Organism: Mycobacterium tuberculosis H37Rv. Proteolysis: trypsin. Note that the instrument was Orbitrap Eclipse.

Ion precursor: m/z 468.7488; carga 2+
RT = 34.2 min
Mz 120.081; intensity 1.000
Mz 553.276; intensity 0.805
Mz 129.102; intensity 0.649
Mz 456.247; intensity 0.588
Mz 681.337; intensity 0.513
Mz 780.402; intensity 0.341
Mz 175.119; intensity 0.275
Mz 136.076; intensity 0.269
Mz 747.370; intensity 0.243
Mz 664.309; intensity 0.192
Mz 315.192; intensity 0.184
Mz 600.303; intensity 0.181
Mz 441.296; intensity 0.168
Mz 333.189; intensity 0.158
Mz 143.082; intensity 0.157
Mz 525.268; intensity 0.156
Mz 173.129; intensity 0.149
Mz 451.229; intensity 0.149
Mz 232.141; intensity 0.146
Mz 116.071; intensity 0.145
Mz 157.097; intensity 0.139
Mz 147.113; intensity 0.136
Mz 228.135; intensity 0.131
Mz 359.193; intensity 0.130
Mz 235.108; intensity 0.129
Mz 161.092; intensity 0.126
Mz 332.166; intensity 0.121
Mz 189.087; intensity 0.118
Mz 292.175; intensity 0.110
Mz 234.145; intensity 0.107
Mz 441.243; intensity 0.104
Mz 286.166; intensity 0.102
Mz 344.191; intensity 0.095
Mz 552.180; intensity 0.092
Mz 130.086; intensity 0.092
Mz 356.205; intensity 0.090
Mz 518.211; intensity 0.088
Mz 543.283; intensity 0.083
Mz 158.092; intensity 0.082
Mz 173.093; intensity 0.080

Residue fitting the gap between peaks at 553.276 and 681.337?
Observed difference: 128.061. Matching residue: glutamine (Q). Residue mass: 128.059.

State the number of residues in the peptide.
Residue count: 9.

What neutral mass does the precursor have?
Neutral mass = 2 × (m/z − 1.00728) = 935.483 Da.

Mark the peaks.
129.102 a2 | 136.076 immonium Y | 157.097 b2 | 158.092 y1-NH3 | 175.119 y1 | 228.135 internal-VQ | 332.166 y6-H2O++ | 333.189 y3 | 441.243 b5 | 553.276 y5 | 664.309 y6-NH3 | 681.337 y6 | 780.402 y7

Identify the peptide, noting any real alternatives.
1) GVVQGYSAR: secure
Likely also present: STFGSPPDK/2 at m/z 468.23, with 147.113 y1 | 189.087 b2 | 359.193 y3 | 456.247 y4 | 600.303 y6 | 747.370 y7